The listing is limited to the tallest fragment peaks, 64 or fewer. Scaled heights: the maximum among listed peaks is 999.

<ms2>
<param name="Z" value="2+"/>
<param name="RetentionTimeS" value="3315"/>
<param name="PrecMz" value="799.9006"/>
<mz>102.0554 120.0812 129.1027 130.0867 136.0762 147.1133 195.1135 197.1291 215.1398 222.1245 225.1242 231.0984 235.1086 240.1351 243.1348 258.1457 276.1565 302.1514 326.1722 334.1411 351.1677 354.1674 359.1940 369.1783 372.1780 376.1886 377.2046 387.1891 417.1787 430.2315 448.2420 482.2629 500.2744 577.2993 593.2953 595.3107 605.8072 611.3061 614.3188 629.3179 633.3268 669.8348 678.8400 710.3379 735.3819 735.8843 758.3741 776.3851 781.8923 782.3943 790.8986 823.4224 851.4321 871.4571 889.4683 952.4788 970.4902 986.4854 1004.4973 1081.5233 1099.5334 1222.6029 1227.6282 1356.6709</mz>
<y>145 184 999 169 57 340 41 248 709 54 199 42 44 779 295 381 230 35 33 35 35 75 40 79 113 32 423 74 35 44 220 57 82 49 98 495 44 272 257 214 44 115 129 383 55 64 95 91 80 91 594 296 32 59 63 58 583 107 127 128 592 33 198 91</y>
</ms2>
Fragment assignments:
a1: 102.0554
immonium F: 120.0812
y1-H2O: 129.1027
y1-NH3: 130.0867
y1: 147.1133
a2: 215.1398
b2-H2O: 225.1242
internal TE: 231.0984
b2: 243.1348
y2-H2O: 258.1457
y2: 276.1565
internal DFA: 334.1411
b3-H2O: 354.1674
y3-H2O: 359.1940
internal EKE-H2O: 369.1783
b3: 372.1780
internal FID: 376.1886
y3: 377.2046
internal EKE: 387.1891
y4-H2O: 430.2315
y4: 448.2420
b4-H2O: 482.2629
b4: 500.2744
y5-H2O: 577.2993
y5: 595.3107
y10-NH3++: 605.8072
b5-H2O: 611.3061
y10++: 614.3188
b5: 629.3179
y11-H2O++: 669.8348
y11++: 678.8400
y6: 710.3379
y12++: 735.3819
y12++ isotope: 735.8843
b6-H2O: 758.3741
b6: 776.3851
p-H2O++: 790.8986
y7: 823.4224
b7-H2O: 871.4571
b7: 889.4683
y8-H2O: 952.4788
y8: 970.4902
b8-H2O: 986.4854
b8: 1004.4973
y9-H2O: 1081.5233
y9: 1099.5334
b10: 1222.6029
y10: 1227.6282
y11: 1356.6709
Assignment: ELEKEFIDFATEK
Probability: 99%
PTMs: none; Intensity explained: 86%; Bond coverage: 12 of 12; Neutral mass: 1597.787 Da

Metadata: The sample: organism: mouse cecal microbiota; treatment: 100% U-13C glucose labelling; medium: deoxygenated M9 medium with 0.3 g/L sodium thioglycolate; setting: anaerobic incubation. Cleaved with trypsin. The peptide ions were fragmented by HCD; the mass spectrometer was Orbitrap Fusion Lumos.